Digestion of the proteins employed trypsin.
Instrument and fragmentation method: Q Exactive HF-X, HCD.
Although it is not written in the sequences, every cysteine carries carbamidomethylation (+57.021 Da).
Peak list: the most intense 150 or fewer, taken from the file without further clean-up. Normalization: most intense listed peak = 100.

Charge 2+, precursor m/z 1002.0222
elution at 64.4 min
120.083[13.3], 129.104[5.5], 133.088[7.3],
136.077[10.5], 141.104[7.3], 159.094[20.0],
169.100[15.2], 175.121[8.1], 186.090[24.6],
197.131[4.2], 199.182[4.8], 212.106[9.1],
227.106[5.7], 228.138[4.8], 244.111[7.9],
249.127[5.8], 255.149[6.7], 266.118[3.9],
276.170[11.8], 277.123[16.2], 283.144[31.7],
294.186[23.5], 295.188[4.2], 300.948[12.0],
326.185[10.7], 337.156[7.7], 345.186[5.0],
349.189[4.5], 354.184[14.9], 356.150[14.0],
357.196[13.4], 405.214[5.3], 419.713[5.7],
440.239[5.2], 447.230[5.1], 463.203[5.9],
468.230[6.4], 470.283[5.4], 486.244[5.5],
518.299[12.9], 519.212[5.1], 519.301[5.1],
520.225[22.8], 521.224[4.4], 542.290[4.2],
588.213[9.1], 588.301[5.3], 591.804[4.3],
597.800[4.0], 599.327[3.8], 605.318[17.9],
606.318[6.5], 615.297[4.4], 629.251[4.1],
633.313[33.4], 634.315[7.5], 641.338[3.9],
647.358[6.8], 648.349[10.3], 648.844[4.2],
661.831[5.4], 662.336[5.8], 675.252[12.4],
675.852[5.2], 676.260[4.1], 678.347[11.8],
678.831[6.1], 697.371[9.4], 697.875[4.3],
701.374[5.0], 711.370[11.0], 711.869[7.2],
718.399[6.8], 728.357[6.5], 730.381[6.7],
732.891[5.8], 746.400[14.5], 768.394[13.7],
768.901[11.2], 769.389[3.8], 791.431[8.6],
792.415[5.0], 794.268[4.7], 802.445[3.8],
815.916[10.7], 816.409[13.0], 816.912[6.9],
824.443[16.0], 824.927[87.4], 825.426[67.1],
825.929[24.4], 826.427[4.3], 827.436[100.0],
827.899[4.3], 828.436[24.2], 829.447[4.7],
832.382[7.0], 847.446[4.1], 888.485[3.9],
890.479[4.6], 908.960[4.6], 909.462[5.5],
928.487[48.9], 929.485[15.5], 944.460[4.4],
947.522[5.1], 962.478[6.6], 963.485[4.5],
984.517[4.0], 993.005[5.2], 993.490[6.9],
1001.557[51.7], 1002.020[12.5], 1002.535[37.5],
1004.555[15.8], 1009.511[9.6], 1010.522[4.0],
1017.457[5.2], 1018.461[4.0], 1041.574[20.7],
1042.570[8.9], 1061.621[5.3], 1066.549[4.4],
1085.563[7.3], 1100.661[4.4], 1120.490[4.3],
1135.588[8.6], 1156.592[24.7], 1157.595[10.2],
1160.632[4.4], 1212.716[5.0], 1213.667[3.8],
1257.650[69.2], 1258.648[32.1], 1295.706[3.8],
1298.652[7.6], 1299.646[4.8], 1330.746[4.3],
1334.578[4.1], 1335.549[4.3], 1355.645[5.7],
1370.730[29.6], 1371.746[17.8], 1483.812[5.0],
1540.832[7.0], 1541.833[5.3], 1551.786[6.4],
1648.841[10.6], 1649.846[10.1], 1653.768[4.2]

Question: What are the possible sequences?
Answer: FEWGLITDITPPDLETR
Match confidence: 0.99

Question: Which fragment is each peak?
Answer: 120.083 [imm F], 159.094 [imm W], 175.121 [y1+], 244.111 [int(WG)], 249.127 [a2+], 276.170 [y2+], 277.123 [b2+], 357.196 [int(WGL)], 405.214 [y3+], 463.203 [b3+], 470.283 [int(WGLI)], 486.244 [int(EWGL)], 518.299 [y4+], 519.301 [y4+ 13C], 520.225 [b4+], 521.224 [b4+ 13C], 605.318 [a5+], 606.318 [a5+ 13C], 615.297 [b5-H2O+], 633.313 [b5+], 634.315 [b5+ 13C], 718.399 [a6+], 730.381 [y6+], 746.400 [b6+], 827.436 [y7+], 828.436 [y7+ 13C], 829.447 [y7+ 13C2], 847.446 [b7+], 928.487 [y8+], 929.485 [y8+ 13C], 944.460 [b8-H2O+], 962.478 [b8+], 963.485 [b8+ 13C], 993.005 [precursor-H2O++], 1002.020 [precursor++], 1041.574 [y9+], 1042.570 [y9+ 13C], 1156.592 [y10+], 1157.595 [y10+ 13C], 1257.650 [y11+], 1258.648 [y11+ 13C], 1370.730 [y12+], 1483.812 [y13+], 1540.832 [y14+], 1541.833 [y14+ 13C]